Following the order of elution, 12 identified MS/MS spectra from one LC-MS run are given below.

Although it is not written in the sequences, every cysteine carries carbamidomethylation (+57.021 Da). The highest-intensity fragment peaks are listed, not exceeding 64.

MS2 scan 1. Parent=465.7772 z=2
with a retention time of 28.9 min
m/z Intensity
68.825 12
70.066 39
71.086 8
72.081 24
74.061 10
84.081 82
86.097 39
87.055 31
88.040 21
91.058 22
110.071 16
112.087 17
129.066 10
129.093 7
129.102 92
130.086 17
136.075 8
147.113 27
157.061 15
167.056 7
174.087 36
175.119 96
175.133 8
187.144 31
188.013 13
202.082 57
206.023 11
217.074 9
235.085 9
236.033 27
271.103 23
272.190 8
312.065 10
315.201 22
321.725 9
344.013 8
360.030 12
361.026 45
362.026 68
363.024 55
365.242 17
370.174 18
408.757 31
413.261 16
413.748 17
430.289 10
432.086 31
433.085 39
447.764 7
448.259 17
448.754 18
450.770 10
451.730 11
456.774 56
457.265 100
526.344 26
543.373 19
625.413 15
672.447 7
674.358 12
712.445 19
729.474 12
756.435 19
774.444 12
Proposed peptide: NSSVIVRR
Assignment confidence: 0.99
Molecular formula: C38H71N15O12
Backbone bonds with an ion: 6 of 7
Fragment ions:
72.08 imm(V)
86.10 imm(L/I)
87.06 a1+
112.09 imm(R-NH3)
174.09 a2+
175.12 y1+
202.08 b2+
271.10 b3-H2O+
272.19 y4++
321.73 y5++
365.24 y6++
370.17 b4-H2O+
408.76 y7++
413.26 y3-NH3+
430.29 y3+
456.77 parent-H2O++
457.27 parent-NH3++
526.34 y4-NH3+
543.37 y4+
625.41 y5-NH3+
712.45 y6-NH3+
729.47 y6+
756.44 b7+

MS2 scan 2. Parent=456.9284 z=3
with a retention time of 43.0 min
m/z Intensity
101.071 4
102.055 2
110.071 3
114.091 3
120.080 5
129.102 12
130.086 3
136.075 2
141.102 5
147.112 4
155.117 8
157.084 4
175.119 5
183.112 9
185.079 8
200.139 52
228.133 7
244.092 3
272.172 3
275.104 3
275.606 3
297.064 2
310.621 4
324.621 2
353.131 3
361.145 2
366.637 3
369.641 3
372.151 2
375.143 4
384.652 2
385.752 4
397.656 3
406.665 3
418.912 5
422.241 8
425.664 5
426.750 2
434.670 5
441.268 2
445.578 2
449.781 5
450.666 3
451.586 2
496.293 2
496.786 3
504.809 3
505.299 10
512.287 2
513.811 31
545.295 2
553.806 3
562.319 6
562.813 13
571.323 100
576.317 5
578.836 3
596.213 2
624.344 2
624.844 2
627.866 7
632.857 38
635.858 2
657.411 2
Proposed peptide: NIDQQIKTRPR
Assignment confidence: 0.99
Molecular formula: C57H101N21O18
Backbone bonds with an ion: 8 of 10
Fragment ions:
101.07 imm(Q)
175.12 y1+
200.14 a2+
228.13 b2+
244.09 int. DQ
272.17 y2+
372.15 int. DQQ
385.75 y6++
418.91 y10+++
441.27 y7-NH3++
449.78 y7++
504.81 y8-H2O++
505.30 y8-NH3++
512.29 y4-NH3+
513.81 y8++
562.32 y9-H2O++
562.81 y9-NH3++
571.32 y9++
627.87 y10++
657.41 y5+

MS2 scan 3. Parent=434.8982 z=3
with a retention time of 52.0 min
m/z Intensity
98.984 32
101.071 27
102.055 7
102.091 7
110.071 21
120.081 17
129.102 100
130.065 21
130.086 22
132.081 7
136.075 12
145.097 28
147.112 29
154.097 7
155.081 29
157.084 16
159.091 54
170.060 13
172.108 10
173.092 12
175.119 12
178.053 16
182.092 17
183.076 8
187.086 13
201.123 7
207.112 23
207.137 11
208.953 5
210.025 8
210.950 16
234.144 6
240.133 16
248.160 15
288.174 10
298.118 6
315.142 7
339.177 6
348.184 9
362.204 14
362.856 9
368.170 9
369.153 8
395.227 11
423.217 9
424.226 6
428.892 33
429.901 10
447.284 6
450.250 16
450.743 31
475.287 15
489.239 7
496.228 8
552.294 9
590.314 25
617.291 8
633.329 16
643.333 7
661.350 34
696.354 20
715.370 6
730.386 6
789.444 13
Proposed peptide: QAWQKADINTK
Assignment confidence: 0.99
Molecular formula: C57H91N17O18
Backbone bonds with an ion: 8 of 10
Fragment ions:
101.07 a1+
129.10 y1-H2O+
130.09 y1-NH3+
147.11 y1+
159.09 imm(W)
172.11 a2+
173.09 y3-NH3++
182.09 b2-H2O+
183.08 b2-NH3+
248.16 y2+
315.14 int. WQ
348.18 b6-H2O++
362.20 y3+
368.17 b3-H2O+
369.15 b3-NH3+
395.23 y7++
428.89 parent-H2O+++
450.25 y8-H2O++
450.74 y8-NH3++
475.29 y4+
496.23 b4-H2O+
552.29 y9++
590.31 y5+
661.35 y6+
789.44 y7+

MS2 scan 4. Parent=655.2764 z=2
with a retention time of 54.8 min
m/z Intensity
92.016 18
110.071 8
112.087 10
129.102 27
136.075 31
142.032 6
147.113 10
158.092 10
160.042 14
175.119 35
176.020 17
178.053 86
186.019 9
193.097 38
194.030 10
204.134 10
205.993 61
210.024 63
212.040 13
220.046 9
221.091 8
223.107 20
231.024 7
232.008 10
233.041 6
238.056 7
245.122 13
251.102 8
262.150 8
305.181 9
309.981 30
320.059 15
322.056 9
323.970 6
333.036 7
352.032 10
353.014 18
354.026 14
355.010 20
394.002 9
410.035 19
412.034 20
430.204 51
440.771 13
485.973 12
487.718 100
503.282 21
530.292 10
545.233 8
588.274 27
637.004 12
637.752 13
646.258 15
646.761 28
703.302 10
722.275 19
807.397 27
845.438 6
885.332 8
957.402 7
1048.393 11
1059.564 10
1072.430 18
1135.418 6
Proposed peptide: GYDDRDYYSR
Assignment confidence: 0.99
Molecular formula: C56H76N16O21
Backbone bonds with an ion: 8 of 9
Fragment ions:
112.09 imm(R-NH3)
136.08 imm(Y)
158.09 y1-NH3+
175.12 y1+
193.10 a2+
221.09 b2+
245.12 y2-NH3+
262.15 y2+
430.20 y6++
487.72 y7++
545.23 y8++
588.27 y4+
646.76 parent-NH3++
703.30 y5+
722.28 b6+
885.33 b7+
957.40 y7-NH3+
1048.39 b8+
1072.43 y8-NH3+
1135.42 b9+

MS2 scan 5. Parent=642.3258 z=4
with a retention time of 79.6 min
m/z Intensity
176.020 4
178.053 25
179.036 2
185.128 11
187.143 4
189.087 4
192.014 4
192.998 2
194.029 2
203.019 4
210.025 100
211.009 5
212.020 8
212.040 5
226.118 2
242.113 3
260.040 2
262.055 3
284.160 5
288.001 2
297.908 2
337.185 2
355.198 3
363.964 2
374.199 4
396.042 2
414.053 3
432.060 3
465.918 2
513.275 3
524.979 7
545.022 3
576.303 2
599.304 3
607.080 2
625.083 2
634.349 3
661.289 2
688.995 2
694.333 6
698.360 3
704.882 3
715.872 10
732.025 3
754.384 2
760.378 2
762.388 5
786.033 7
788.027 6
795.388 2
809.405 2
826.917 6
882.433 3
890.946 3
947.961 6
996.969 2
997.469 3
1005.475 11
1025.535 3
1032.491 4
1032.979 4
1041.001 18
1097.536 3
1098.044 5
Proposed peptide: LASTIADNQEQDLEKTRQYSQK
Assignment confidence: 0.90
Molecular formula: C107H176N32O41
Backbone bonds with an ion: 9 of 21
Fragment ions:
185.13 b2+
355.20 b4-H2O+
465.92 y11+++
694.33 y17+++
698.36 y11++
732.03 y18+++
762.39 y12++
826.92 y13++
882.43 y14-NH3++
890.95 y14++
947.96 y15++
996.97 y16-NH3++
997.47 y16-NH3++ M+1
1005.48 y16++
1032.49 y17-NH3++
1041.00 y17++
1097.54 y18++
1098.04 y18++ M+1

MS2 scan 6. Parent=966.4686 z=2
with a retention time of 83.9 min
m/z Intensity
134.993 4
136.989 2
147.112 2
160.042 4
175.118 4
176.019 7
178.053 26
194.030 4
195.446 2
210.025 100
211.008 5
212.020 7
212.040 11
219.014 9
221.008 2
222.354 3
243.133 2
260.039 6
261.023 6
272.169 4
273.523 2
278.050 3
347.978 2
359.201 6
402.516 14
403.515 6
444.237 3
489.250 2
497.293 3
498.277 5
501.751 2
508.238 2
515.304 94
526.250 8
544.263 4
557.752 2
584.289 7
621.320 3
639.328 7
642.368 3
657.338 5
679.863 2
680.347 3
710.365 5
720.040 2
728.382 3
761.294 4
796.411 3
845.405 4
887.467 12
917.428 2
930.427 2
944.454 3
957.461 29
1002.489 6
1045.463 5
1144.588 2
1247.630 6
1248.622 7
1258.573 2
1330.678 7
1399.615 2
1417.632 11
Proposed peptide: ELAETIASDDGTVDPRSR
Assignment confidence: 0.90
Molecular formula: C78H130N24O33
Backbone bonds with an ion: 8 of 17
Fragment ions:
175.12 y1+
243.13 b2+
497.29 y4-H2O+
498.28 y4-NH3+
501.75 y9++
515.30 y4+
526.25 b5-H2O+
544.26 b5+
639.33 b6-H2O+
657.34 b6+
710.37 b7-H2O+
728.38 b7+
845.41 y16++
887.47 y8+
930.43 b9+
957.46 parent-H2O++
1002.49 y9+
1045.46 b10+
1258.57 y12-NH3+
1399.62 b14-H2O+
1417.63 b14+

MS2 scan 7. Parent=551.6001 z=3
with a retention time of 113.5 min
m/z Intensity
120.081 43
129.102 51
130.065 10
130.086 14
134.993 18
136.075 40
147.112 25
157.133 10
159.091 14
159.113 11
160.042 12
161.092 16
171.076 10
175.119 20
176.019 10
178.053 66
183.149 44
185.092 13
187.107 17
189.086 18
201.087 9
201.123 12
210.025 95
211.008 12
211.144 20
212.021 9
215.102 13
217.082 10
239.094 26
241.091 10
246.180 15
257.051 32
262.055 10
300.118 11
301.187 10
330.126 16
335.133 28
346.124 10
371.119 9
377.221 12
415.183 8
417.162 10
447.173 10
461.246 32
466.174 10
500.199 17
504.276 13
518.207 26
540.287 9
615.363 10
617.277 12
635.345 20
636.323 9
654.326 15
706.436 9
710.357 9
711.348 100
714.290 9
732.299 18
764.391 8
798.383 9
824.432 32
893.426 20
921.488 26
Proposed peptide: TSEEAVDPLGNYMVK
Assignment confidence: 0.99
Molecular formula: C71H113N17O26S
Backbone bonds with an ion: 12 of 14
Fragment ions:
129.10 y1-H2O+
130.09 y1-NH3+
136.08 imm(Y)
147.11 y1+
161.09 a2+
171.08 b2-H2O+
189.09 b2+
246.18 y2+
300.12 b3-H2O+
330.13 int. EEA
335.13 int. GNY
346.12 int. SEE
377.22 y3+
415.18 int. EAVD
417.16 int. SEEA
447.17 b4+
461.25 y8++
466.17 int. GNYM
500.20 b5-H2O+
518.21 b5+
540.29 y4+
617.28 b6+
654.33 y5+
711.35 y6+
714.29 b7-H2O+
732.30 b7+
824.43 y7+
921.49 y8+

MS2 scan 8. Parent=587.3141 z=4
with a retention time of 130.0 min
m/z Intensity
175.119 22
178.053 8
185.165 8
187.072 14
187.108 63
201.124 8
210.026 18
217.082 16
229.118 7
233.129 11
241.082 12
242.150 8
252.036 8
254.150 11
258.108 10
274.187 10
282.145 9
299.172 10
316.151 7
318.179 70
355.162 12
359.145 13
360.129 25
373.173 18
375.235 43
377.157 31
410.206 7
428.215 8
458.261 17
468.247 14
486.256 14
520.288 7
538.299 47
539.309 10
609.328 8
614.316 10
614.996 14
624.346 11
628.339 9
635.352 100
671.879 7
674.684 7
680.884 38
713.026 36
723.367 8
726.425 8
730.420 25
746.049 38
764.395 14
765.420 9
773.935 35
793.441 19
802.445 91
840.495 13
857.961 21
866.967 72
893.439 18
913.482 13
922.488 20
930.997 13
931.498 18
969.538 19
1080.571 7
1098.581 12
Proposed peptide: SVEGLQEGSVLRVVEEPYTVR
Assignment confidence: 0.99
Molecular formula: C102H168N28O35
Backbone bonds with an ion: 18 of 20
Fragment ions:
175.12 y1+
187.07 int. EG
187.11 b2+
201.12 int. TV
229.12 int. VE
242.15 int. LQ
258.11 int. QE
274.19 y2+
299.17 int. GLQ
316.15 b3+
318.18 y5++
355.16 b4-H2O+
373.17 b4+
375.24 y3+
428.22 int. EGLQ
458.26 a5+
468.25 b5-H2O+
486.26 b5+
520.29 y4-H2O+
538.30 y4+
614.32 b6+
624.35 y10++
628.34 b12++
635.35 y5+
671.88 y11-H2O++
680.88 y11++
730.42 y12++
764.40 y6+
765.42 y13-NH3++
773.94 y13++
793.44 y14-H2O++
802.45 y14++
857.96 y15-H2O++
866.97 y15++
893.44 y7+
922.49 y16-NH3++
931.00 y16++
931.50 y16++ M+1
1080.57 y19++

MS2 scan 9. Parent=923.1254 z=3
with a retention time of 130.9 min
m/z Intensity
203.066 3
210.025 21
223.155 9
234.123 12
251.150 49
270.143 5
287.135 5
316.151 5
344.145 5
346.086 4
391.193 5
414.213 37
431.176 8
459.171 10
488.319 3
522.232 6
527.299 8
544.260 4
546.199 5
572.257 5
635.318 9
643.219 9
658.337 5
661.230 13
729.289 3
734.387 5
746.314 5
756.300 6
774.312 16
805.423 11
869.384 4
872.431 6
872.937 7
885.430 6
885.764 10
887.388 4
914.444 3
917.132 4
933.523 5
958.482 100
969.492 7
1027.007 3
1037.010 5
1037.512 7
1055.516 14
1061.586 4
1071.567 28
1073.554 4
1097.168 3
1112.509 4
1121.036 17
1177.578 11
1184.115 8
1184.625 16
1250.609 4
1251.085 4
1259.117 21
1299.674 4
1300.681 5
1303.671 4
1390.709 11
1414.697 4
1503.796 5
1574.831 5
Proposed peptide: LHYIMGDYAEALSNQQKAVLMSER
Assignment confidence: 0.99
Molecular formula: C120H191N33O38S2
Backbone bonds with an ion: 18 of 23
Fragment ions:
223.16 a2+
251.15 b2+
287.14 y2-NH3+
391.19 y3+
414.21 b3+
522.23 y4+
527.30 b4+
635.32 y5+
658.34 b5+
734.39 y6+
805.42 y7+
885.43 y23+++
885.76 y23+++ M+1
933.52 y8+
969.49 y17++
1027.01 y18++
1055.52 y19++
1061.59 y9+
1112.51 y20-NH3++
1121.04 y20++
1177.58 y21++
1250.61 y22-NH3++
1259.12 y22++
1303.67 y11+
1390.71 y12+
1503.80 y13+
1574.83 y14+

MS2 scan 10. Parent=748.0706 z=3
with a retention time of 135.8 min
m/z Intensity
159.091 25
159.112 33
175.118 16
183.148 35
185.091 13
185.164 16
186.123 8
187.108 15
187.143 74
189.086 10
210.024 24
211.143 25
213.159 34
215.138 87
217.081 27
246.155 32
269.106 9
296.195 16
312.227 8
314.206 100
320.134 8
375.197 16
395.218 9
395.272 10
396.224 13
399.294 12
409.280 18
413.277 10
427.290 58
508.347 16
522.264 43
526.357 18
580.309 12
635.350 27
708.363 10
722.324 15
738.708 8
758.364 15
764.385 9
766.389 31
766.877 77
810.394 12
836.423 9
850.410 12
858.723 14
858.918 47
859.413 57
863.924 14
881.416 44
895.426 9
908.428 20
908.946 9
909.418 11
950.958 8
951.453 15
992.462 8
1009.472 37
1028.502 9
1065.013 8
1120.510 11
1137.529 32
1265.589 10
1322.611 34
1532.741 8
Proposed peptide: TIVLVPSPLGQQQDMIFEAR
Assignment confidence: 0.99
Molecular formula: C100H164N26O30S
Backbone bonds with an ion: 17 of 19
Fragment ions:
175.12 y1+
183.15 int. PL-CO
185.09 int. PS
185.16 int. IV-CO
187.14 a2+
211.14 int. PL
213.16 int. IV
215.14 b2+
246.16 y2+
296.20 b3-H2O+
312.23 int. VLV
314.21 b3+
375.20 y3+
396.22 int. PLGQ
399.29 a4+
409.28 b4-H2O+
427.29 b4+
508.35 b5-H2O+
522.26 y4+
526.36 b5+
580.31 int. PSPLGQ
635.35 y5+
758.36 y13-NH3++
766.39 y6+
766.88 y13++
810.39 y14++
850.41 y15-NH3++
858.92 y15++
859.41 y15++ M+1
881.42 y7+
1009.47 y8+
1120.51 y9-NH3+
1137.53 y9+
1265.59 y10+
1322.61 y11+
1532.74 y13+

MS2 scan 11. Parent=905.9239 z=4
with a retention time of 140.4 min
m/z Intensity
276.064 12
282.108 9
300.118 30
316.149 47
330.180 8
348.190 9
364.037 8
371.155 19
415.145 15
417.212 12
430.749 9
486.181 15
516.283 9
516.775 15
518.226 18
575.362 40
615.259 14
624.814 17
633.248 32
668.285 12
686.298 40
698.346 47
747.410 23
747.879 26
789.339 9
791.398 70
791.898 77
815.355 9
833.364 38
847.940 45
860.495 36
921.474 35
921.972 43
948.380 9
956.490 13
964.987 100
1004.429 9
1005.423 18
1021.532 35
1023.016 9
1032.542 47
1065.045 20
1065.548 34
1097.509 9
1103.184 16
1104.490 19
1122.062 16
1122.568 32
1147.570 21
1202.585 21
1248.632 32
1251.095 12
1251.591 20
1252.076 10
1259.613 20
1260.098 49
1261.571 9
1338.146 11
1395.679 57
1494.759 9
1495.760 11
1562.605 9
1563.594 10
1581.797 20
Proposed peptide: SLDPSDAFNGVDCNSLSFLSVFTDGDLGDSGKRK
Assignment confidence: 0.99
Molecular formula: C154H238N42O57S
Backbone bonds with an ion: 20 of 33
Fragment ions:
276.06 int. DC
282.11 int. DPS-H2O
300.12 int. DPS
316.15 b3+
330.18 int. LSF-H2O
348.19 int. LSF
371.16 int. PSDA
415.15 int. DPSD
430.75 y8++
516.78 y10++
518.23 int. PSDAF
575.36 y5+
615.26 b6+
624.81 y12++
668.29 b7-H2O+
686.30 b7+
698.35 y13++
747.41 y7+
747.88 y14++
791.40 y15++
791.90 y15++ M+1
815.36 b8-H2O+
833.36 b8+
847.94 y16++
860.50 y8+
921.47 y17++
921.97 y17++ M+1
964.99 y18++
1004.43 b10+
1021.53 y19++
1032.54 y10+
1065.05 y20++
1065.55 y20++ M+1
1122.06 y21++
1122.57 y21++ M+1
1147.57 y11+
1248.63 y12+
1251.10 y23-NH3++
1251.59 y23-NH3++ M+1
1395.68 y13+
1494.76 y14+
1495.76 y14+ M+1
1562.61 b15-NH3+
1581.80 y15+

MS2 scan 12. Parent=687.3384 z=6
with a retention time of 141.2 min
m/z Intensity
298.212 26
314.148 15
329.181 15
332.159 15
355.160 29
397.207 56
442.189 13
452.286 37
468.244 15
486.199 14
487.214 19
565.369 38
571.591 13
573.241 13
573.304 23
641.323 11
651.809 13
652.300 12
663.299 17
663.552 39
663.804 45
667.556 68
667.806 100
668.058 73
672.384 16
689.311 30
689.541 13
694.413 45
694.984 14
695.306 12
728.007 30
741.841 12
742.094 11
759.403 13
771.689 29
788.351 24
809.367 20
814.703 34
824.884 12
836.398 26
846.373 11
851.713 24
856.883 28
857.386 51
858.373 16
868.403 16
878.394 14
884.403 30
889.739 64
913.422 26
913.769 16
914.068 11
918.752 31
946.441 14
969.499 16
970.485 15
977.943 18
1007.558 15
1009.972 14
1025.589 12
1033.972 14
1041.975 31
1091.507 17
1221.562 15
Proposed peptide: ILAPGIEPFSLQVSPQEMVQEIHQVLM(+15.99)DREDTCHR
Assignment confidence: 0.90
Molecular formula: C177H284N50O57S3
Backbone bonds with an ion: 16 of 34
Fragment ions:
298.21 b3+
314.15 int. PFS-H2O
329.18 int. SLQ
332.16 int. PFS
355.16 int. PQE
397.21 int. PGIE
442.19 int. SPQE
452.29 b5+
486.20 int. PQEM
487.21 y7++
565.37 b6+
571.59 y13+++
573.30 int. PFSLQ
641.32 int. PGIEPF
652.30 y15+++
694.41 b7+
694.98 y16+++
728.01 y17+++
771.69 y18+++
788.35 y12++
814.70 y19+++
824.88 y13-CH4SO++
856.88 y13++
857.39 y20+++
889.74 y21+++
913.42 y14++
918.75 y22+++
977.94 y15++
1007.56 b10-H2O+
1009.97 y16-CH4SO++
1041.98 y16++
1091.51 y17++
1221.56 y19++

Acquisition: Species in the dataset: Homo sapiens and Mus musculus. The peptides come from proteins digested with trypsin. Instrument used: Q Exactive.